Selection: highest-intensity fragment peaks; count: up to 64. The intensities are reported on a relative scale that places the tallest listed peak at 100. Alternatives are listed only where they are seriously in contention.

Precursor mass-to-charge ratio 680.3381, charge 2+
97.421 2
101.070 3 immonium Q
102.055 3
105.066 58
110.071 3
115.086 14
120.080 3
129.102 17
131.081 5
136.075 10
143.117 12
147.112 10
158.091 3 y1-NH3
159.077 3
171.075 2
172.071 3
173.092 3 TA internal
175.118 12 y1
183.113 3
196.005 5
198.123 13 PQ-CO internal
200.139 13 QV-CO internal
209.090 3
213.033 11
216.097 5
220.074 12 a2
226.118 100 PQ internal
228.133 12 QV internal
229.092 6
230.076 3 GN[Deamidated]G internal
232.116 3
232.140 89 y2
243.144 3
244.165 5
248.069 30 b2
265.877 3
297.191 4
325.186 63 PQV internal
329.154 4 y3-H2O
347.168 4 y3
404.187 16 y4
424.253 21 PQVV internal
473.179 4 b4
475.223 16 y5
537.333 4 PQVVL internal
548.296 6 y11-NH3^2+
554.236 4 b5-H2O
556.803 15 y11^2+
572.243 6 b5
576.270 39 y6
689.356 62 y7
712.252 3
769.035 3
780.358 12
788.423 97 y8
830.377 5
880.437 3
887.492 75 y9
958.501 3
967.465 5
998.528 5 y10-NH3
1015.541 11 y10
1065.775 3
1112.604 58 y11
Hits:
1. SC[Carbamidomethyl]PQVVLTAGN[Deamidated]GR, secure, 99%
PTMs: carbamidomethylation on C2 and deamidation on N11; Theoretical neutral mass: 1358.6612 Da; Error: +0.3 ppm; Bond coverage: 11 of 12; Precursor neutral mass: 1358.662 Da; Order not fixed by the main ion series: S1-C2

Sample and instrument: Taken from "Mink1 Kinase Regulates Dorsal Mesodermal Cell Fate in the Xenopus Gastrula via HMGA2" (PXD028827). The sample under study is from Xenopus tropicalis. Sample conditions: material: whole embryo lysate, soluble fraction; genotype: mink1 crispant; treatment: Cas9 with mink1 sgRNA injection; time: stage 10. Instrument of acquisition: LTQ Orbitrap Elite.